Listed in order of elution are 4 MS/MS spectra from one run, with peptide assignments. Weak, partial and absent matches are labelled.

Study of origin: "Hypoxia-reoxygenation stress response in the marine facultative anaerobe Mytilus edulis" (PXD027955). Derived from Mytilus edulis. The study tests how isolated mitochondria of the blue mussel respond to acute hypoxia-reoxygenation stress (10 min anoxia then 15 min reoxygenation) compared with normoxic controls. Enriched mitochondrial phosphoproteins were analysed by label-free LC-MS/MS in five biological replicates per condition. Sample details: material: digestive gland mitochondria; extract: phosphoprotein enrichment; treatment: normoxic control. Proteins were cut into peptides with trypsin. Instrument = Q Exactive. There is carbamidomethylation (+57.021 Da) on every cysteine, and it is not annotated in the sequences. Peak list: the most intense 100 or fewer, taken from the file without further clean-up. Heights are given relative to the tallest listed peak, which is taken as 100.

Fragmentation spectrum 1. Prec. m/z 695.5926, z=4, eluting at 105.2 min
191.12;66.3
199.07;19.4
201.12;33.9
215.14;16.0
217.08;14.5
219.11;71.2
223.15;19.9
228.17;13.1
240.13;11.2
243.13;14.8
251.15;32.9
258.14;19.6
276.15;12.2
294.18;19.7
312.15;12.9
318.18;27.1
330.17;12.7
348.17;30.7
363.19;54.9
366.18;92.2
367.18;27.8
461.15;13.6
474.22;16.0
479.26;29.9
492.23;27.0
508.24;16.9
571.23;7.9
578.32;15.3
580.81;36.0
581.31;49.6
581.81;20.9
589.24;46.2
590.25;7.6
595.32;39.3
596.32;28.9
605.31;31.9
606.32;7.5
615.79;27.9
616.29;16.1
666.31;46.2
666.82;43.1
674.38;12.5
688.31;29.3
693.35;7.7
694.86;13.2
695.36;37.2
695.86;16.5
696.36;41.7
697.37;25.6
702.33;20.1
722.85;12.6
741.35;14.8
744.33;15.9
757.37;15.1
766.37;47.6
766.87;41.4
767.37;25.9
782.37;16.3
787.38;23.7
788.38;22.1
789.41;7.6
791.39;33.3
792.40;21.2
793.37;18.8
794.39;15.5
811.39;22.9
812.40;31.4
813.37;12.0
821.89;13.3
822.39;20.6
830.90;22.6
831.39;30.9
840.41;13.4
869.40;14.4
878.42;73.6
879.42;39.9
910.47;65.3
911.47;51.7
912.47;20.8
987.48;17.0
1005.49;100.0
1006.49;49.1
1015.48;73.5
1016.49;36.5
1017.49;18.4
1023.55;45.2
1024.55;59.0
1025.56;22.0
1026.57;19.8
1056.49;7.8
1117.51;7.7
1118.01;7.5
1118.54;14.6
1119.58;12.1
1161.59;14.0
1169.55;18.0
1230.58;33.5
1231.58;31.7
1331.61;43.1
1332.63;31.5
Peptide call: FAVVKEDTDLESLTSQHSWLESEK picked at isotope +1
Reliability: 99%
Not ruled out: none
Calculated mass: 2777.3396 Da; Explained intensity: 52%; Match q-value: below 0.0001; Stretches of unproven order: F1-A2, V4-K5, T8-D9, S15-Q16, E23-K24
Peak identities:
  276.15 y_2
  363.19 y_3
  492.23 y_4
  605.31 y_5
  791.39 y_6
  878.42 y_7
  1015.48 y_8
  508.24 y_8 2+
  1230.58 y_10
  615.79 y_10 2+
  1331.61 y_11
  666.31 y_11 2+
  722.85 y_12 2+
  766.37 y_13 2+
  830.90 y_14 2+
  702.33 y_18 3+
  1117.51 y_19 2+
  219.11 b_2
  318.18 b_3
  674.38 b_6
  789.41 b_7
  1005.49 b_9
  258.14 y_2-H2O
  474.22 y_4-H2O
  757.37 y_13-H2O 2+
  821.89 y_14-H2O 2+
  822.39 y_14-NH3 2+
  987.48 b_9-H2O
  191.12 a_2
  199.07 internal DT-H2O
  201.12 internal SL
  215.14 internal LT
  217.08 internal DT
  228.17 internal VK
  243.13 internal LE
  312.15 internal TDL-H2O
  330.17 internal TDL
  461.15 internal EDTD
  616.29 y_10 2+ M+1
  666.82 y_11 2+ M+1
  766.87 y_13 2+ M+1
  767.37 y_13 2+ M+2
  792.40 y_6 M+1
  879.42 y_7 M+1
  1006.49 b_9 M+1
  1016.49 y_8 M+1
  1017.49 y_8 M+2
  1118.01 y_19 2+ M+1
  1231.58 y_10 M+1

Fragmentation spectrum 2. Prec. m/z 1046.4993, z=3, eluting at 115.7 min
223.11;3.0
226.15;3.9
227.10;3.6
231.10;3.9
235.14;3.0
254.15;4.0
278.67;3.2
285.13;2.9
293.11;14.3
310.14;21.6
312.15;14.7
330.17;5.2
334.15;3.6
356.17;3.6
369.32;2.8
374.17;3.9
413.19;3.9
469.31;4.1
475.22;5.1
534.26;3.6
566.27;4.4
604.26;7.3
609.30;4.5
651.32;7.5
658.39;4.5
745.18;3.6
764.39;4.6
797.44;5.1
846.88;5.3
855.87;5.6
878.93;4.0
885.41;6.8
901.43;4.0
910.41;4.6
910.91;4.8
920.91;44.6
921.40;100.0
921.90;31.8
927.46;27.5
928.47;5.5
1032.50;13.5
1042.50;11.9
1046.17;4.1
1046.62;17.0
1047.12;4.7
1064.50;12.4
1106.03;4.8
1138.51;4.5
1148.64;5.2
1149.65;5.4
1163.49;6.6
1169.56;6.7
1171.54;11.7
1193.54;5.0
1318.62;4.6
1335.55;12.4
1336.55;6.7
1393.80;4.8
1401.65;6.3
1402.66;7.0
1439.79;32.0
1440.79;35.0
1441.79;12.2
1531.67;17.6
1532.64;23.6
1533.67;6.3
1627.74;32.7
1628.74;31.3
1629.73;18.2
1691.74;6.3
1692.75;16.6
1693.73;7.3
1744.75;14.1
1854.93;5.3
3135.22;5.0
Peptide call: ETVYEIQFHAVKPEFM(+15.99)EDYLNQFSR picked at isotope +1
Reliability: 75%
Not ruled out: ETVYEIQ(+0.98)FHAVKPEFM(+15.99)EDYLNQFSR (prob. 10%)
The 1 Da shift has two readings: isotope or deamidation.
Peak identities for the first candidate:
  651.32 y_5
  927.46 y_7
  1042.50 y_8
  1171.54 y_9
  1691.74 y_13
  910.41 y_14 2+
  231.10 b_2
  330.17 b_3
  1401.65 y_11-CH4SO
  1627.74 y_13-CH4SO
  312.15 b_3-H2O
  475.22 b_4-H2O
  604.26 b_5-H2O
  910.91 y_14 2+ M+1
  928.47 y_7 M+1
  1402.66 y_11-CH4SO M+1
  1628.74 y_13-CH4SO M+1
  1629.73 y_13-CH4SO M+2
  1692.75 y_13 M+1
  1693.73 y_13 M+2

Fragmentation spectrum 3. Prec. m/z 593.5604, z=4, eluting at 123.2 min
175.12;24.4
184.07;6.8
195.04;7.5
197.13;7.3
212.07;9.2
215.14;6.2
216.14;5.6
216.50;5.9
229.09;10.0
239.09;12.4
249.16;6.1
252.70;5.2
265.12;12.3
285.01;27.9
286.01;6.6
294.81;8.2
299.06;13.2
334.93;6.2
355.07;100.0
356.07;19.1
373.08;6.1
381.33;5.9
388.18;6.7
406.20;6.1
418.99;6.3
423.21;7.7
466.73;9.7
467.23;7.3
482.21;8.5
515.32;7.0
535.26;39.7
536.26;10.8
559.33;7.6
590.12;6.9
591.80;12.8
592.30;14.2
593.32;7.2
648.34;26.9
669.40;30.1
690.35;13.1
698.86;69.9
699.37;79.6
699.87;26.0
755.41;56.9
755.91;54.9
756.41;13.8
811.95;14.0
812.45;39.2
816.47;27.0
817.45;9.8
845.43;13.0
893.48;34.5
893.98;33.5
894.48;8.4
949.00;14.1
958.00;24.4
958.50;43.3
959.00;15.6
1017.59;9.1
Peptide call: NNGGIEYLITLLHSGNDEVRR picked at isotope +1
Reliability: 98%
Not ruled out: none
Calculated mass: 2369.2088 Da; Explained intensity: 65%; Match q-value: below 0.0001; Stretches of unproven order: G3-I5, G15-D17, E18-R20
Peak identities:
  175.12 y_1
  559.33 y_4
  845.43 y_7
  423.21 y_7 2+
  466.73 y_8 2+
  535.26 y_9 2+
  591.80 y_10 2+
  648.34 y_11 2+
  698.86 y_12 2+
  755.41 y_13 2+
  811.95 y_14 2+
  893.48 y_15 2+
  958.00 y_16 2+
  229.09 b_2
  690.35 y_12-NH3 2+
  949.00 y_16-H2O 2+
  212.07 b_2-NH3
  197.13 internal IT-H2O
  215.14 internal IT
  388.18 internal IEY-H2O
  406.20 internal IEY
  467.23 y_8 2+ M+1
  592.30 y_10 2+ M+1
  699.37 y_12 2+ M+1
  699.87 y_12 2+ M+2
  755.91 y_13 2+ M+1
  756.41 y_13 2+ M+2
  812.45 y_14 2+ M+1
  893.98 y_15 2+ M+1
  894.48 y_15 2+ M+2
  958.50 y_16 2+ M+1

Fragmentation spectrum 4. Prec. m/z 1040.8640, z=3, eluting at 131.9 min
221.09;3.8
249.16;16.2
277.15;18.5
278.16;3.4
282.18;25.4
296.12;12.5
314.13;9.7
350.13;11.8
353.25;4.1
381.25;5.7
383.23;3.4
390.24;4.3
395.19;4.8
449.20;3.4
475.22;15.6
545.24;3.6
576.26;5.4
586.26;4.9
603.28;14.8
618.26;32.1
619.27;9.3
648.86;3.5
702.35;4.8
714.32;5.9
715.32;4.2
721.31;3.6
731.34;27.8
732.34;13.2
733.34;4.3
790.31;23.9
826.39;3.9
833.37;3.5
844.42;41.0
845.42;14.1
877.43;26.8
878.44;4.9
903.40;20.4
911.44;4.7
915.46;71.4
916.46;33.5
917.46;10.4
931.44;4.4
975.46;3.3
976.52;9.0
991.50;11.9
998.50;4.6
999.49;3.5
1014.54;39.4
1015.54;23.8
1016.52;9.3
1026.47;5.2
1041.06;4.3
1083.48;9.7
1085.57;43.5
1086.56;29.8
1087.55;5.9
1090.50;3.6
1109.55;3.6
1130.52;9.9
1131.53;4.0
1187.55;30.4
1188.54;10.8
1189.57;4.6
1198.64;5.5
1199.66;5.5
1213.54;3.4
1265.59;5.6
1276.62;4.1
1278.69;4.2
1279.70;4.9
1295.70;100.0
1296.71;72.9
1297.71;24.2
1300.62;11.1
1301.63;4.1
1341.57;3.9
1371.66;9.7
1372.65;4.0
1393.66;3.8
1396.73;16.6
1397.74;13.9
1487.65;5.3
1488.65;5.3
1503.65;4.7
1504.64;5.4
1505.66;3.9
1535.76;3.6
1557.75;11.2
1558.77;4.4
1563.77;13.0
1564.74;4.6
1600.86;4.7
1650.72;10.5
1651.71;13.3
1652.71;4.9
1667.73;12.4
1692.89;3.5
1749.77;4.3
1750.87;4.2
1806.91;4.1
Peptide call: YLLSNGASQGLATQDGFTPLAVALQQGNER picked at isotope +1
Reliability: 90%
Not ruled out: none
Calculated mass: 3118.5683 Da; Explained intensity: 57%; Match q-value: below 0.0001; Stretches of unproven order: Y1-L2, S4-G10, L11-D15, G16-F17, G27-R30
Peak identities:
  475.22 y_4
  603.28 y_5
  731.34 y_6
  844.42 y_7
  915.46 y_8
  1014.54 y_9
  1085.57 y_10
  1198.64 y_11
  1295.70 y_12
  1396.73 y_13
  1600.86 y_15
  277.15 b_2
  390.24 b_3
  991.50 b_10
  586.26 y_5-NH3
  714.32 y_6-NH3
  1278.69 y_12-NH3
  999.49 y_19-H2O 2+
  702.35 b_7-NH3
  1087.55 b_11-NH3
  249.16 a_2
  282.18 internal PLA
  381.25 internal PLAV
  383.23 internal TPLA
  278.16 b_2 M+1
  715.32 y_6-NH3 M+1
  732.34 y_6 M+1
  733.34 y_6 M+2
  845.42 y_7 M+1
  916.46 y_8 M+1
  1015.54 y_9 M+1
  1279.70 y_12-NH3 M+1
  1296.71 y_12 M+1
  1297.71 y_12 M+2
  1397.74 y_13 M+1